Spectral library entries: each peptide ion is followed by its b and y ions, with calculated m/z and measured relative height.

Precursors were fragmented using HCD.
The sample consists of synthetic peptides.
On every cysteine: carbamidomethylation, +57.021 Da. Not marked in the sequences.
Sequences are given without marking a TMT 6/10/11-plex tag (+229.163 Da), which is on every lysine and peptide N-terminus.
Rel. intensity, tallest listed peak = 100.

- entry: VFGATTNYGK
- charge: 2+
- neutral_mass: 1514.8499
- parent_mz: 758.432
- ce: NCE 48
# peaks
329.239 : 100 b1
376.276 : 26 y1
433.297 : 41 y2
476.307 : 33 b2
533.328 : 39 b3
596.361 : 18 y3
604.366 : 28 b4
705.413 : 14 b5
710.403 : 9 y4
811.451 : 8 y5
920.504 : 7 b7
//

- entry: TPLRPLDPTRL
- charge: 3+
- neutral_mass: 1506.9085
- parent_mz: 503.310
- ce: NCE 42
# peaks
132.102 : 3 y1
288.203 : 3 y2
331.218 : 57 b1
349.232 : 21 b4^2
389.251 : 6 y3
397.758 : 2 b5^2
406.237 : 1 y7^2
428.271 : 2 b2
454.300 : 8 b6^2
484.288 : 2 y8^2
486.303 : 100 y4
511.813 : 72 b7^2
541.355 : 15 b3
560.340 : 2 b8^2
589.356 : 4 y10^2
601.330 : 8 y5
610.864 : 3 b9^2
714.414 : 3 y6
794.509 : 4 b5
811.467 : 12 y7
//

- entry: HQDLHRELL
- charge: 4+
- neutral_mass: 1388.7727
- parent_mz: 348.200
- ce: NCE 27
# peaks
132.102 : 27 y1
184.118 : 27 b1^2
245.186 : 4 y2
248.147 : 15 b2^2
287.491 : 2 b5^3
305.661 : 81 b3^2
334.198 : 17 y5^2
339.524 : 35 b6^3
362.203 : 7 b4^2
367.229 : 43 b1
382.539 : 100 b7^3
390.740 : 11 y6^2
420.233 : 22 b8^3
430.732 : 3 b5^2
495.288 : 5 b2
508.783 : 10 b6^2
512.283 : 4 y8^2
530.330 : 18 y4
573.304 : 26 b7^2
610.315 : 28 b3
667.389 : 9 y5
723.399 : 6 b4
//

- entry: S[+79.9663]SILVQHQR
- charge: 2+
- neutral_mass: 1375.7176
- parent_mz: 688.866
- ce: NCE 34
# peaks
175.119 : 100 y1
303.178 : 32 y2
397.169 : 59 b1
440.236 : 47 y3
484.201 : 7 b2
537.781 : 7 b7^2
568.295 : 60 y4
597.285 : 21 b3
667.363 : 48 y5
710.369 : 27 b4
780.448 : 64 y6
809.437 : 28 b5
893.532 : 26 y7
937.496 : 22 b6
980.564 : 69 y8
1074.555 : 5 b7
//

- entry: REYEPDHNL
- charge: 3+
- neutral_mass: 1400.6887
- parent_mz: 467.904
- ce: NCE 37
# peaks
193.639 : 1 b1^2
246.145 : 1 y2
258.161 : 2 b2^2
339.692 : 2 b3^2
404.214 : 11 b4^2
452.740 : 5 b5^2
510.253 : 100 b6^2
578.783 : 8 b7^2
807.420 : 3 b4
1019.500 : 3 b6
//

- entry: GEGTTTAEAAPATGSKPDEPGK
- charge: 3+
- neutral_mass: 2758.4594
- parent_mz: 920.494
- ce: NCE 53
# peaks
287.192 : 78 b1
376.276 : 55 y1
416.234 : 100 b2
433.297 : 28 y2
473.256 : 77 b3
530.350 : 100 y3
574.303 : 72 b4
659.393 : 17 y4
675.351 : 55 b5
774.419 : 3 y5
776.399 : 57 b6
847.436 : 41 b7
871.472 : 14 y6
976.478 : 52 b8
1047.516 : 18 b9
1118.553 : 4 b10
//

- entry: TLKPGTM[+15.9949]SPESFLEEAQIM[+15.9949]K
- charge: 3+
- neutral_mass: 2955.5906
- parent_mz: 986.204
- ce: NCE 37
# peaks
262.159 : 3 y2^2
318.701 : 3 y3^2
331.218 : 33 b1
376.276 : 87 y1
401.284 : 54 b3^2
444.302 : 32 b2
449.810 : 1 b4^2
478.321 : 9 b5^2
523.311 : 51 y2
528.845 : 35 b6^2
547.292 : 1 y7^2
602.362 : 22 b7^2
636.395 : 33 y3
645.878 : 35 b8^2
694.405 : 1 b9^2
758.926 : 28 b10^2
764.454 : 22 y4
801.560 : 100 b3
802.442 : 32 b11^2
835.491 : 51 y5
875.976 : 31 b12^2
932.518 : 22 b13^2
964.534 : 19 y6
997.039 : 18 b14^2
1056.682 : 10 b6
1061.561 : 15 b15^2
1078.526 : 3 y17^2
1093.576 : 17 y7
1097.079 : 6 b16^2
1161.109 : 4 b17^2
1203.717 : 4 b7
1206.660 : 9 y8
1290.749 : 12 b8
1353.729 : 4 y9
1440.761 : 3 y10
1516.844 : 1 b10
1603.877 : 8 b11
1666.856 : 3 y12
//